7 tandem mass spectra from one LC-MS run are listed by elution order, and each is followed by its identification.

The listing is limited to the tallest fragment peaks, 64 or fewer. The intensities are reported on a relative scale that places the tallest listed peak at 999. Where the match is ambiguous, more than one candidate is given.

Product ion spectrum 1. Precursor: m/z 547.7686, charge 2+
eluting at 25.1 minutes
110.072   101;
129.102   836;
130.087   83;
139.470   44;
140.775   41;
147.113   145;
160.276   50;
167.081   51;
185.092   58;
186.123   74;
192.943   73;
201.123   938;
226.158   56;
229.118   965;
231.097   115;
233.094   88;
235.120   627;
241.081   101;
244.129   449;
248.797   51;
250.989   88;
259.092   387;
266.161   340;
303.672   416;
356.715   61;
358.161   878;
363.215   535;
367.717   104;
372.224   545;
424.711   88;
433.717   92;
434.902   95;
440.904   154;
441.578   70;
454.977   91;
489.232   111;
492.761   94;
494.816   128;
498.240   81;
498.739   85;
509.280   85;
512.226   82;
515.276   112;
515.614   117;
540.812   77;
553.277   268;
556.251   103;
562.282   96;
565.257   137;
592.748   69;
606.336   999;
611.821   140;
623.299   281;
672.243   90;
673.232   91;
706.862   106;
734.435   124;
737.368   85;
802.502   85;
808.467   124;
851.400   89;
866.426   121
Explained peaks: {"244.13": "y2+ +PQ", "372.22": "y3+ +K", "509.28": "y4+ +H", "606.34": "y5+ +P", "303.67": "y5++", "737.37": "y6+ +M", "866.43": "y7+ +E", "433.72": "y7++", "498.24": "y8++ +E", "229.12": "b2+ +VE", "358.16": "b3+ +E", "851.40": "b7+", "424.71": "y7-H2O++", "489.23": "y8-H2O++", "201.12": "a2+", "231.10": "internal-EE-CO", "235.12": "internal-PH", "241.08": "internal-EE-H2O", "259.09": "internal-EE", "266.16": "internal-HK", "363.22": "internal-PHK", "110.07": "immonium H", "498.74": "y8++ isotope"}
Ranked matches:
#1 VEEMPHKPQ (almost certain)
Modified residues: none | Explained intensity: 64%

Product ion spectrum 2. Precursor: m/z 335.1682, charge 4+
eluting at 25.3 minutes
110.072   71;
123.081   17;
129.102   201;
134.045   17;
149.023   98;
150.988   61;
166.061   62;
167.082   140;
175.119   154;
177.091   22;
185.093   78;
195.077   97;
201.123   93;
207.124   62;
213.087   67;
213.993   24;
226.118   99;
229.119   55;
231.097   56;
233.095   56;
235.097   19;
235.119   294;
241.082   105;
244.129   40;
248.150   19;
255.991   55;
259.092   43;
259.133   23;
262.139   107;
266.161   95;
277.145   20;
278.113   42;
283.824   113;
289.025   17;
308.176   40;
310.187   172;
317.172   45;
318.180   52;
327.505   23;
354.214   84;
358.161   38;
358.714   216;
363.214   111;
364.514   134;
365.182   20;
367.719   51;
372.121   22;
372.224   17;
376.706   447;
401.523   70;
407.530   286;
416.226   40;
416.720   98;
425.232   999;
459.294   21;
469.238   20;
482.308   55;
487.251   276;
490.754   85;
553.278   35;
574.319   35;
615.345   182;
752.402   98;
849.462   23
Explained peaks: {"134.05": "y1+ +D", "262.14": "y2+ +K", "487.25": "y4+ +PQ", "244.13": "y4++", "615.35": "y5+ +K", "308.18": "y5++", "752.40": "y6+ +H", "376.71": "y6++", "849.46": "y7+ +P", "425.23": "y7++", "283.82": "y7+++", "490.75": "y8++ +M", "327.51": "y8+++", "229.12": "b2+ +VE", "358.16": "b3+ +E", "469.24": "y4-H2O+", "416.23": "y7-H2O++", "416.72": "y7-NH3++", "201.12": "a2+", "207.12": "internal-PH-CO", "226.12": "internal-PQ", "231.10": "internal-EE-CO", "235.12": "internal-PH", "241.08": "internal-EE-H2O", "259.09": "internal-EE", "266.16": "internal-HK", "354.21": "internal-KPQ", "363.21": "internal-PHK", "482.31": "internal-KPQK", "110.07": "immonium H"}
Ranked matches:
#1 VEEMPHKPQKD (almost certain)
Modified residues: none | Explained intensity: 61%

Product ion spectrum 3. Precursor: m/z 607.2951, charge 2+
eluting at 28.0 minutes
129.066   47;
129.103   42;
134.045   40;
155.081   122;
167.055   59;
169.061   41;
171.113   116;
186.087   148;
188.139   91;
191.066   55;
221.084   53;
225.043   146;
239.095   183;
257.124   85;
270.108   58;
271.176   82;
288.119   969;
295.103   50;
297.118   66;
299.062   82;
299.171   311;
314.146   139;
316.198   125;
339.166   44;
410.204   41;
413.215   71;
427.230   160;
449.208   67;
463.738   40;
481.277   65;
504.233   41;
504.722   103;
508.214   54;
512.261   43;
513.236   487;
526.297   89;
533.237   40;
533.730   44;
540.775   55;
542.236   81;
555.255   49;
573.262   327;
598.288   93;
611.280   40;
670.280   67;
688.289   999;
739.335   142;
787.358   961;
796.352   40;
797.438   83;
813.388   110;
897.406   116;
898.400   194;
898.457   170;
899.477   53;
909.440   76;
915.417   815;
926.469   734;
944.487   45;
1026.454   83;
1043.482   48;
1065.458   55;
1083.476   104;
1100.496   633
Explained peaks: {"134.05": "y1+ +D", "191.07": "y2+ +G", "288.12": "y3+ +P", "573.26": "y5+ +RE", "688.29": "y6+ +D", "787.36": "y7+ +V", "915.42": "y8+ +Q", "1043.48": "y9+ +Q", "1100.50": "y10+ +G", "171.11": "b2+ +IG", "299.17": "b3+ +Q", "427.23": "b4+ +Q", "526.30": "b5+ +V", "926.47": "b8+ +DRE", "463.74": "b8++", "512.26": "b9++ +P", "540.78": "b10++ +G", "270.11": "y3-H2O+", "555.26": "y5-H2O+", "670.28": "y6-H2O+", "897.41": "y8-H2O+", "449.21": "y8-H2O++", "1026.45": "y9-NH3+", "513.24": "y9-H2O++", "1083.48": "y10-NH3+", "542.24": "y10-NH3++", "410.20": "b4-NH3+", "909.44": "b8-NH3+", "271.18": "a3+", "598.29": "precursor-H2O++", "155.08": "internal-PG", "186.09": "internal-GQ", "257.12": "internal-QQ", "314.15": "internal-GQQ", "413.22": "internal-GQQV"}
Ranked matches:
#1 IGQQVDREPGD (almost certain)
Modified residues: none | Explained intensity: 78%

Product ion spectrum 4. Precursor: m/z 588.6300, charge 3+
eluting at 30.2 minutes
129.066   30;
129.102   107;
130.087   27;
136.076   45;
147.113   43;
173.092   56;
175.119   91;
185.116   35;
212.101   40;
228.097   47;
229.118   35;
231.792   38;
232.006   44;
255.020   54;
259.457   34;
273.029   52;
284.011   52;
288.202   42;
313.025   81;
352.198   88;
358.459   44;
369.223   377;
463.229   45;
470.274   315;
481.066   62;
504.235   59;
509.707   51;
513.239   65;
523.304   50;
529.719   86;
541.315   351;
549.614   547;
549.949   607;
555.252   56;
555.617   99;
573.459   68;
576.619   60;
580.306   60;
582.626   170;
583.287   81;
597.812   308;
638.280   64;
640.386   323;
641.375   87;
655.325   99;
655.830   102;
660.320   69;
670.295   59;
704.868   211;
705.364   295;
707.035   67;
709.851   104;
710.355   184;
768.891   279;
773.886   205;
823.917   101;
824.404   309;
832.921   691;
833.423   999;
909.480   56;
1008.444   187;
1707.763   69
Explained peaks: {"175.12": "y1+ +R", "369.22": "y3+ +PP", "185.12": "y3++", "470.27": "y4+ +T", "541.32": "y5+ +A", "640.39": "y6+ +V", "909.48": "y9+ +PGD", "597.81": "y11++ +RE", "655.33": "y12++ +D", "704.87": "y13++ +V", "768.89": "y14++ +Q", "832.92": "y15++ +Q", "555.62": "y15+++", "228.10": "b2+ +[Acetyl]-GQ", "352.20": "y3-NH3+", "523.30": "y5-H2O+", "823.92": "y15-H2O++", "824.40": "y15-NH3++", "582.63": "precursor-H2O+++", "173.09": "internal-AT", "655.83": "y12++ isotope", "705.36": "y13++ isotope", "833.42": "y15++ isotope"}
Ranked matches:
#1 [Acetyl]-GQQVDREPGDVATPPR (almost certain)
Modified residues: acetylation on the N-terminus | Explained intensity: 60%

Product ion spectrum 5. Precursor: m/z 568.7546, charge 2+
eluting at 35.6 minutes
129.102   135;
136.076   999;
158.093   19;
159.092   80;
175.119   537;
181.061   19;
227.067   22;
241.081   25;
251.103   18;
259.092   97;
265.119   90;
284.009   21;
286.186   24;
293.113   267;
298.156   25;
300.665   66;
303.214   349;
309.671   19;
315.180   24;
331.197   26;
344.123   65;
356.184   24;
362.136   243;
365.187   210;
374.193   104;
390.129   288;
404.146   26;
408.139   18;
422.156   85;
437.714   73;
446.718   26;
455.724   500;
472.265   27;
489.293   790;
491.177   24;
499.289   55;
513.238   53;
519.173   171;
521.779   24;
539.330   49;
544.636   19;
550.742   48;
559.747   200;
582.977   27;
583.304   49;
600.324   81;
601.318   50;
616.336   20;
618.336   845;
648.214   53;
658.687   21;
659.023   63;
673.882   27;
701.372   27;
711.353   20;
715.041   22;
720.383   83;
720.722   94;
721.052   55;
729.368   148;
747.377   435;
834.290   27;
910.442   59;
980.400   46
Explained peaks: {"175.12": "y1+ +R", "303.21": "y2+ +K", "489.29": "y3+ +W", "618.34": "y4+ +E", "309.67": "y4++", "747.38": "y5+ +E", "374.19": "y5++", "910.44": "y6+ +Y", "455.72": "y6++", "513.24": "y7++ +D", "227.07": "b2+ +[Gln->pyro-Glu]-QD", "390.13": "b3+ +Y", "519.17": "b4+ +E", "648.21": "b5+ +E", "834.29": "b6+ +W", "158.09": "y1-NH3+", "286.19": "y2-NH3+", "472.27": "y3-NH3+", "600.32": "y4-H2O+", "300.67": "y4-H2O++", "729.37": "y5-H2O+", "365.19": "y5-H2O++", "446.72": "y6-H2O++", "362.14": "a3+", "491.18": "a4+", "559.75": "precursor-H2O++", "241.08": "internal-EE-H2O", "259.09": "internal-EE", "265.12": "internal-YE-CO", "293.11": "internal-YE", "315.18": "internal-WK", "404.15": "internal-YEE-H2O", "408.14": "internal-DYE", "422.16": "internal-YEE", "136.08": "immonium Y", "159.09": "immonium W"}
Ranked matches:
#1 [Gln->pyro-Glu]-QDYEEWKR (almost certain)
Modified residues: cyclisation to pyroglutamate on the N-terminus | Explained intensity: 85%

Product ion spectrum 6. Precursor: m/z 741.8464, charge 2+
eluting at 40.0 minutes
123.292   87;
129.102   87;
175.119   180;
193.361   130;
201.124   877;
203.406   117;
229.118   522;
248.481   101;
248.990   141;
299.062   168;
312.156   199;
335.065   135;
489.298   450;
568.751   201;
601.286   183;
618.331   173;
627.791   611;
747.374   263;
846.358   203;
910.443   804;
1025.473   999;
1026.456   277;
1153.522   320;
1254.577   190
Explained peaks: {"175.12": "y1+ +R", "489.30": "y3+ +WK", "618.33": "y4+ +E", "747.37": "y5+ +E", "910.44": "y6+ +Y", "1025.47": "y7+ +D", "1153.52": "y8+ +Q", "1254.58": "y9+ +T", "627.79": "y9++", "229.12": "b2+ +DL", "568.75": "y8-NH3++", "312.16": "b3-H2O+", "201.12": "a2+"}
Ranked matches:
#1 DLTQDYEEWKR (almost certain)
Modified residues: none | Explained intensity: 78%

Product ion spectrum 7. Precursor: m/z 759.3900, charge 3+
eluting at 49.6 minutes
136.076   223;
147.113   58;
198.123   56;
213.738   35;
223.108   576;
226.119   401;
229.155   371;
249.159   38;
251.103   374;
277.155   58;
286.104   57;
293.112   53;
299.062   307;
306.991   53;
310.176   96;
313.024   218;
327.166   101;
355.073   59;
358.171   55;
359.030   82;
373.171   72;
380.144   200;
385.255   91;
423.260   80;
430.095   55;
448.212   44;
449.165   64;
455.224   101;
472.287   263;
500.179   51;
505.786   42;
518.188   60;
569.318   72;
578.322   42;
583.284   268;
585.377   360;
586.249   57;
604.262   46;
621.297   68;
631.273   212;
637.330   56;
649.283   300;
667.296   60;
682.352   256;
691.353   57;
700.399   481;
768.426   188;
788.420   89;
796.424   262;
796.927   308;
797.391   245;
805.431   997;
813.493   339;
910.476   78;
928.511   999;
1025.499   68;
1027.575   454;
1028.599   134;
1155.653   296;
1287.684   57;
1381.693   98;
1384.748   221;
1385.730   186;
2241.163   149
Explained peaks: {"229.16": "y2+ +PL", "385.26": "y3+ +R", "472.29": "y4+ +S", "585.38": "y5+ +L", "700.40": "y6+ +D", "928.51": "y8+ +DL", "1027.58": "y9+ +V", "578.32": "y10++ +Q", "1384.75": "y12+ +TQ", "805.43": "y14++ +PQ", "251.10": "b2+ +SY", "380.14": "b3+ +E", "667.30": "b6+ +SSL", "569.32": "y10-H2O++", "796.42": "y14-H2O++", "449.17": "b4-H2O+", "649.28": "b6-H2O+", "223.11": "a2+", "198.12": "internal-PQ-CO", "226.12": "internal-PQ", "293.11": "internal-YE", "327.17": "internal-PQT", "358.17": "internal-QTQ", "455.22": "internal-PQTQ", "583.28": "internal-PQTQQ", "682.35": "internal-PQTQQV", "136.08": "immonium Y", "796.93": "y14-H2O++ isotope"}
Ranked matches:
#1 SYESSLPQTQQVDLDLSRPL (highly likely)
Modified residues: none | Explained intensity: 67%

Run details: In terms of species, the sample is from Homo sapiens. MS/MS fragmentation: HCD.